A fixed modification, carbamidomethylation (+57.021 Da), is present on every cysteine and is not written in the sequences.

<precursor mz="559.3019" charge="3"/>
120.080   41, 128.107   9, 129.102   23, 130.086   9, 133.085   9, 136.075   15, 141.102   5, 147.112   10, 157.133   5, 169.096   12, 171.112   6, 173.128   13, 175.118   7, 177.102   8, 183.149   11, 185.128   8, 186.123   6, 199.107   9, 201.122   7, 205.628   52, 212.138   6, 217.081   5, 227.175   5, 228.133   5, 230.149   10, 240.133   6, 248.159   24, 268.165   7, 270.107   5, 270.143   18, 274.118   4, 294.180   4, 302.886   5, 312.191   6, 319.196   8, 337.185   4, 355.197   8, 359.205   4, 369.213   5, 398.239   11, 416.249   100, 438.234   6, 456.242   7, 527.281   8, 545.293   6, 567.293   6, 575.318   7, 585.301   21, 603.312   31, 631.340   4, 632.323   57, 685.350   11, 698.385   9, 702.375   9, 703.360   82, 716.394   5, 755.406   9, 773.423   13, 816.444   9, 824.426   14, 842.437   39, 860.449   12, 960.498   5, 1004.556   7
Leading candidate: TPIGSFLGSLASQ(deam)PATK
Posterior probability: 0.98
Mods: deamidation on Q13
Molecular formula: C75H122N18O25
Mass error: +0.6 ppm
Explained intensity: 77%
Bonds covered: 15 of 16
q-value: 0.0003
Order not shown by the fragments: T1-P2
Assigned peaks: immonium F = 120.080 | y1-H2O = 129.102 | y1-NH3 = 130.086 | internal-PA-CO = 141.102 | y1 = 147.112 | internal-LA-CO = 157.133 | internal-PA = 169.096 | a2 = 171.112 | internal-SL-CO = 173.128 | internal-LA = 185.128 | b2 = 199.107 | internal-SL = 201.122 | internal-SQ(deam) = 217.081 | y2-H2O = 230.149 | y2 = 248.159 | internal-PIG = 268.165 | internal-PAT = 270.143 | b3-H2O = 294.180 | b3 = 312.191 | y3 = 319.196 | internal-PIGS = 355.197 | b4 = 369.213 | y4-H2O = 398.239 | y4 = 416.249 | b5-H2O = 438.234 | b5 = 456.242 | y5-H2O = 527.281 | y5 = 545.293 | a6 = 575.318 | b6-H2O = 585.301 | b6 = 603.312 | y6 = 632.323 | y7-H2O = 685.350 | b7-H2O = 698.385 | y7 = 703.360 | b7 = 716.394 | b8-H2O = 755.406 | b8 = 773.423 | y8 = 816.444 | b9-H2O = 842.437 | b9 = 860.449 | y10 = 960.498

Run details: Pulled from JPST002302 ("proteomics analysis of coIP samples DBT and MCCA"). The sample originates from Mus musculus. Conditions of this sample: genotype: wild type; treatment: anti-MCCA antibody pull-down. The digestion used trypsin. How were the spectra acquired? On Q Exactive, using HCD.